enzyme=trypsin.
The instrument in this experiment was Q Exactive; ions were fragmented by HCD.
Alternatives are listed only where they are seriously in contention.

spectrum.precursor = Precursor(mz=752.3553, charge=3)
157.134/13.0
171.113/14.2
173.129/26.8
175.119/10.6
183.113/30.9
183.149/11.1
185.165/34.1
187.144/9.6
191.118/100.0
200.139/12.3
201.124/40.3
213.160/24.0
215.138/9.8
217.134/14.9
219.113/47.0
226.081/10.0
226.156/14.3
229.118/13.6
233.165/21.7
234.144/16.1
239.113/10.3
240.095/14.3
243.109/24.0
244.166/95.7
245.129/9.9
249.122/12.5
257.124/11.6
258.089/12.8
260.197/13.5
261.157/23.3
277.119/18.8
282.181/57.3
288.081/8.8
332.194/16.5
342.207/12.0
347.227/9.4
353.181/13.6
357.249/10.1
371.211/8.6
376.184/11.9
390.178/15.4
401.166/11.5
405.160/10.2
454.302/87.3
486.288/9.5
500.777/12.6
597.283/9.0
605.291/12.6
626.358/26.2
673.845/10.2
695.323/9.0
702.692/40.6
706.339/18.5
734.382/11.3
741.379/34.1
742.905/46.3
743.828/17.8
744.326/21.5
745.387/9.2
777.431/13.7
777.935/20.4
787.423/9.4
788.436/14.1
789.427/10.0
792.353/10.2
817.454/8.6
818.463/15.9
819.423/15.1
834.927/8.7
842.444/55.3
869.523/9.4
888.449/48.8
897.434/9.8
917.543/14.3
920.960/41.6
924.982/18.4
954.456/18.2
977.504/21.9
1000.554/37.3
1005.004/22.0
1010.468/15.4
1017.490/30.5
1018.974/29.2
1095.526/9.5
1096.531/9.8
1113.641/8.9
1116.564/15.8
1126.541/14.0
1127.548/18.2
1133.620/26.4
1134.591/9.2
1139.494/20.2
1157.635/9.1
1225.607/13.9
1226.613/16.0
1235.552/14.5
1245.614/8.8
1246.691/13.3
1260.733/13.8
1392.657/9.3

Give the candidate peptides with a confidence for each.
{"AFENDSAKFEVEFDGDPLPK": 0.99}

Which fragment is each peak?
244.166: y2, 357.249: y3, 454.302: y4, 626.358: y6, 741.379: y7, 888.449: y8, 1017.490: y9, 1116.564: y10, 1245.614: y11, 1392.657: y12, 897.434: y16++, 954.456: y17++, 1018.974: y18++, 219.113: b2, 1010.468: b9, 1139.494: b10, 226.156: y2-H2O, 191.118: a2, 288.081: int DGD, 376.184: int FEV

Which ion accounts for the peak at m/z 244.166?
The ion y2 gives the peak at m/z 244.166; it corresponds to the last 2 residues (PK), charge 1+.

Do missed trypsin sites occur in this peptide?
Cleavage was missed after K8, for a total of 1.